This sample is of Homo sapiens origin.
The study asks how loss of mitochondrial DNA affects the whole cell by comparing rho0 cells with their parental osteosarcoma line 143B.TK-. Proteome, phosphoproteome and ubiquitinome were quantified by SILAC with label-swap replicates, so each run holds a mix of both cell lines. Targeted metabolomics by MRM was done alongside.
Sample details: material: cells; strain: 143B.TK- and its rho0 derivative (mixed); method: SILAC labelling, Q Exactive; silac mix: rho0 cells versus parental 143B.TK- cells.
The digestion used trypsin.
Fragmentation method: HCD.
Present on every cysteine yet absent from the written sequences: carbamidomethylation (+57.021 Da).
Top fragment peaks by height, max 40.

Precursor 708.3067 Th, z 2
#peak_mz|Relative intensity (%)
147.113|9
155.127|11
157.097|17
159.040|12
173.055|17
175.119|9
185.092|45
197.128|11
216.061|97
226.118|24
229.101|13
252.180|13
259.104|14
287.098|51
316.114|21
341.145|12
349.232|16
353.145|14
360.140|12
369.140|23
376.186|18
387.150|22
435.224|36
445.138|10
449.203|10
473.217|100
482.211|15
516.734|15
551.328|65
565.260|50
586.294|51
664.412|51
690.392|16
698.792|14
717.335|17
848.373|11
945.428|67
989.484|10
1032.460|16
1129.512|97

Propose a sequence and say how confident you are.
(+43.01)-DGAPSPMMPNEAR
Probability correct: 99%
Competing matches: nothing close

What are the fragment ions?
y(1): 175.119
y(5): 586.294
y(6): 717.335
y(7): 848.373
y(8): 945.428
y(8)^2: 473.217
y(9): 1032.460
y(9)^2: 516.734
y(10): 1129.512
y(10)^2: 565.260
b(1): 159.040
b(2): 216.061
b(3): 287.098
a(3): 259.104
internal PS-CO: 157.097
internal PS: 185.092
internal GAP: 226.118
internal PM: 229.101
internal PNE: 341.145
internal PMM: 360.140

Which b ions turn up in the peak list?
b1, b2 and b3.